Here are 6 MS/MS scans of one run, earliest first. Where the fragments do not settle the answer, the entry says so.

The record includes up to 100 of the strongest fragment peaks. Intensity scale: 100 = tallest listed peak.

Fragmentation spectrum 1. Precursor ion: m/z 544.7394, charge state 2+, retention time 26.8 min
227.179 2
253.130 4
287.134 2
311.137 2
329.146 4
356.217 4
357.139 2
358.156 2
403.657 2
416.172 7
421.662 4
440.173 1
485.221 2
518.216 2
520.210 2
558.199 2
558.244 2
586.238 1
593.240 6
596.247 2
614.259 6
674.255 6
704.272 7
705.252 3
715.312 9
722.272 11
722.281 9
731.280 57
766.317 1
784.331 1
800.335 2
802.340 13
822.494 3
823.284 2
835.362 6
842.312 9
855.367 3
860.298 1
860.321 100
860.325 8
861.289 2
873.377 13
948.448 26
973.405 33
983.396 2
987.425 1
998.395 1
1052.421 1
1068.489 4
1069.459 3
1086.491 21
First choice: TNASTEMTPH - 0.90
Fragment assignments: 873.377 = y8; 802.340 = y7; 715.312 = y6; 614.259 = y5; 253.130 = y2; 855.367 = y8-18; 485.221 = y4; 287.134 = b3; 357.139 = b4-17; 596.247 = y5-18; 358.156 = y6(2+); 784.331 = y7-18; 586.238 = b6-18; 987.425 = y9

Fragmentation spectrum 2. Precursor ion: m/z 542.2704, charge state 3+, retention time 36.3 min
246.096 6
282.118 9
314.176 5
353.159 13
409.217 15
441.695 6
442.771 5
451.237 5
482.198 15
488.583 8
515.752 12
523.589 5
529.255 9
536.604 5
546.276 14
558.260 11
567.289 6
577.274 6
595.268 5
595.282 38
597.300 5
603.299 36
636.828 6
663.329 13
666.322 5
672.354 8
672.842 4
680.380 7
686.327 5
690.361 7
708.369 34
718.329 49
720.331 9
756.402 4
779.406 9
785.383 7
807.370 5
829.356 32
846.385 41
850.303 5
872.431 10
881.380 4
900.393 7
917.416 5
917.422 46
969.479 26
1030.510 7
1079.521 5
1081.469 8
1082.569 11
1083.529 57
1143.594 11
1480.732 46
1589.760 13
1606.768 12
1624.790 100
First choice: GSHAELLAQN(+0.98)GHYAR - 0.99
Fragment assignments: 1624.790 = precursor; 718.329 = y6; 1480.732 = y13; 917.422 = y8; 846.385 = y7; 595.282 = b6; 603.299 = y5; 708.369 = b7; 829.356 = y7-17; 409.217 = y3; 482.198 = b5; 546.276 = y4; 663.329 = y12-18(2+); 353.159 = b4; 515.752 = y9(2+); 1143.594 = y10; 779.406 = b8; 529.255 = y4-17; 282.118 = b3; 900.393 = y8-17; 690.361 = b7-18; 1030.510 = y9; 636.828 = y11(2+); 567.289 = a6; 577.274 = b6-18; 1079.521 = b11

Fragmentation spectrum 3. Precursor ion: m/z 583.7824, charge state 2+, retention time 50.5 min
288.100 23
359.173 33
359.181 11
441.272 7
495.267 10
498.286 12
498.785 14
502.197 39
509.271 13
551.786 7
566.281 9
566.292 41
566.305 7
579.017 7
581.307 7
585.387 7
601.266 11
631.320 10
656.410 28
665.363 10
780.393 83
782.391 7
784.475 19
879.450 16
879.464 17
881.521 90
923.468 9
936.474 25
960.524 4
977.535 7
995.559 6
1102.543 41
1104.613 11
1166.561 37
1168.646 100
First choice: (+27.99)-MAGVDVGSFQK - 0.85; alternatively none of these - 0.15
Fragment assignments: 780.393 = y7; 566.292 = y5; 502.197 = b5; 936.474 = y9; 288.100 = b3; 879.464 = y8; 509.271 = y4; 601.266 = b6; 665.363 = y6

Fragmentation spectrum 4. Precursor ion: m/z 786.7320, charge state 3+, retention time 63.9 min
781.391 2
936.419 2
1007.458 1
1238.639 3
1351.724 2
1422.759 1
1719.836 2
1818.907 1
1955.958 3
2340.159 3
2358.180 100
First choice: TSTIHVDVEK(+57.02)AIANEDAFNAR - 0.30; alternatively none of these - 0.70
Fragment assignments: 2358.180 = precursor; 1955.958 = y17; 1238.639 = b11; 1351.724 = b12; 1719.836 = y15; 936.419 = y8; 1818.907 = y16; 1007.458 = y9; 1422.759 = b13

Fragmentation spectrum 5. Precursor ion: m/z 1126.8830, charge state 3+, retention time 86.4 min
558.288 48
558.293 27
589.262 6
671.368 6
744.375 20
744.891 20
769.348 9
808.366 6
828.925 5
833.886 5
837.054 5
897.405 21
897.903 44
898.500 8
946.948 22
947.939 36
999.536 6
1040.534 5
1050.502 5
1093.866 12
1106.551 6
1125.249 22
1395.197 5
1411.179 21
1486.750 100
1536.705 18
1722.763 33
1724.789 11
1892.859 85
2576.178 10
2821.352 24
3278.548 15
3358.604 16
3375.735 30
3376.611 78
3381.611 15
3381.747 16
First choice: no confident match

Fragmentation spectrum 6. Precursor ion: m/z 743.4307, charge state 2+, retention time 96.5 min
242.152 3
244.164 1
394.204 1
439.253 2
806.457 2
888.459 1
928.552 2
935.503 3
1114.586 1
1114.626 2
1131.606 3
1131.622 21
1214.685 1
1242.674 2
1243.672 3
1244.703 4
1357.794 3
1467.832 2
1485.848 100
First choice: GALLPVELIWQPK plus a sodium ion in place of a proton (+21.982 Da), site not determined - 0.90
Fragment assignments: 1485.848 = precursor; 1131.622 = y9; 1244.703 = y10; 242.152 = b3; 1357.794 = y11; 935.503 = y7; 1243.672 = b11 isotope; 1242.674 = b11; 1114.626 = b10; 928.552 = b9; 1114.586 = y9-17; 244.164 = y2

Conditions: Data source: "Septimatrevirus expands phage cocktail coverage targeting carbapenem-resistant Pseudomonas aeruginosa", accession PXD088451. The protease used was trypsin. Measured on timsTOF HT.